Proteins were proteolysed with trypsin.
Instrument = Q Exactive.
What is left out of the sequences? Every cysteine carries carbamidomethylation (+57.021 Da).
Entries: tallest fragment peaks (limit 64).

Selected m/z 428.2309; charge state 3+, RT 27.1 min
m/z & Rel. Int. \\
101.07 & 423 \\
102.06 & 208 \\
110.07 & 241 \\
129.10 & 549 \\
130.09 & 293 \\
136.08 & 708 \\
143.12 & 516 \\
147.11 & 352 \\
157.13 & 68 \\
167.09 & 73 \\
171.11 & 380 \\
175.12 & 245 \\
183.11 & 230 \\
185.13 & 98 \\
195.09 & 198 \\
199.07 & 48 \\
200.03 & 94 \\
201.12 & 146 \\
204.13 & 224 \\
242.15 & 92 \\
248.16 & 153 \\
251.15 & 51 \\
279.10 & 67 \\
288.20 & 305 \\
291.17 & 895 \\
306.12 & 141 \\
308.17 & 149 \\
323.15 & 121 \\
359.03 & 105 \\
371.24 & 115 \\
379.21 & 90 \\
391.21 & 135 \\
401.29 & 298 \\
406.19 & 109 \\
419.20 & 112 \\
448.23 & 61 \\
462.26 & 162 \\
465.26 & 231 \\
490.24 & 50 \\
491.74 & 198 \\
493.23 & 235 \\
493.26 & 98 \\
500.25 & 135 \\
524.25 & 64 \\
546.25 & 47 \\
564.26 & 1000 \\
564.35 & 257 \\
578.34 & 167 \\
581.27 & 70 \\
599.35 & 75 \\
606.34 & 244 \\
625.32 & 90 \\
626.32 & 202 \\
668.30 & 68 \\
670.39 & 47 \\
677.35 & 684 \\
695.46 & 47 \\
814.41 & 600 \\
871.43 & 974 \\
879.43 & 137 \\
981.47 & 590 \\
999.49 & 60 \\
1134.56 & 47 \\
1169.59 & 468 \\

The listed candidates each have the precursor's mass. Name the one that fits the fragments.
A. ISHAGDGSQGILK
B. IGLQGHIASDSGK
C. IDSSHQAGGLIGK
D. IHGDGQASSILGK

Option B. Looking at matched b and y ions, we get 4 for A, 14 for B, 4 for C and 5 for D.

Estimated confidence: 99%
Labelled peaks: [(564.26, "y6"), (871.43, "y9"), (291.17, "y3"), (677.35, "y7"), (814.41, "y8"), (981.47, "y10-H2O"), (129.10, "y1-H2O"), (143.12, "a2"), (1169.59, "y12"), (101.07, "immonium Q"), (171.11, "b2"), (147.11, "y1"), (130.09, "y1-NH3"), (606.34, "b6"), (110.07, "immonium H"), (493.23, "y5"), (204.13, "y2"), (195.09, "y4-NH3(2+)"), (491.74, "y10-NH3(2+)"), (578.34, "a6"), (308.17, "GHI internal"), (500.25, "y10(2+)"), (323.15, "QGH internal"), (406.19, "y4"), (185.13, "IA internal"), (242.15, "LQ internal"), (379.21, "GHIA internal"), (157.13, "IA-CO internal"), (999.49, "y10"), (251.15, "HI internal"), (546.25, "y6-H2O")]